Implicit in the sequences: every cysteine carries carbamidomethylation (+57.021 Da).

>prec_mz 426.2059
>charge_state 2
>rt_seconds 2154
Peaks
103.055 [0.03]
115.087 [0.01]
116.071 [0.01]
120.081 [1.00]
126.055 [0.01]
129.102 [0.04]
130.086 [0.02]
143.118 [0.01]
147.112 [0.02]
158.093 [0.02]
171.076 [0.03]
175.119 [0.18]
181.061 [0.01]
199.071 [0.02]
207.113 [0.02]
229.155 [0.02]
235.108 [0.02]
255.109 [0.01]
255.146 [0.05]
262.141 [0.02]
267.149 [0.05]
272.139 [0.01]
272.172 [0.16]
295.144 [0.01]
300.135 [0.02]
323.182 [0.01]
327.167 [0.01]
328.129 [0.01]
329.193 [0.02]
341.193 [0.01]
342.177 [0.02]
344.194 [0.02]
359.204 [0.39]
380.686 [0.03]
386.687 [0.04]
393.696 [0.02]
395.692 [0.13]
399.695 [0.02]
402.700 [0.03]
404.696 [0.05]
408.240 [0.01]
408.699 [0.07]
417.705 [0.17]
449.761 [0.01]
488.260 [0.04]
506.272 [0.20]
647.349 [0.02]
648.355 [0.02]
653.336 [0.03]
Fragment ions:
| m/z | ion |
|---|---|
| 175.119 | y1 |
| 272.172 | y2 |
| 359.204 | y3 |
| 506.272 | y4 |
| 653.336 | y5 |
| 199.071 | b2 |
| 158.093 | y1-NH3 |
| 255.146 | y2-NH3 |
| 341.193 | y3-H2O |
| 342.177 | y3-NH3 |
| 488.260 | y4-H2O |
| 181.061 | b2-H2O |
| 328.129 | b3-H2O |
| 171.076 | a2 |
| 207.113 | int SF-CO |
| 235.108 | int SF |
| 267.149 | int FF-CO |
| 295.144 | int FF |
| 120.081 | immonium F |
Ranked matches:
* [Gln->pyro-Glu]-QSFFSPR	firm, 99%
Mods: cyclisation to pyroglutamate on the N-terminus; Formula: C40H54N10O11; Calculated monoisotopic mass: 850.3974 Da; Bond coverage: 5 of 6; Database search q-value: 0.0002; Source protein: Prothrombin (LOC106561958, A0A1S3KUC3); Organism: Salmo salar; Observed mass: 850.397 Da; Residues the ladder does not order: Q1-S2

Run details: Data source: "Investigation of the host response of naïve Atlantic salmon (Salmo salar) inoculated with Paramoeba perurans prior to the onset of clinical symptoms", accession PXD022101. The origin of the sample is Salmo salar. Conditions of this sample: material: blood serum. Digestion: trypsin. Setup: Q Exactive, HCD.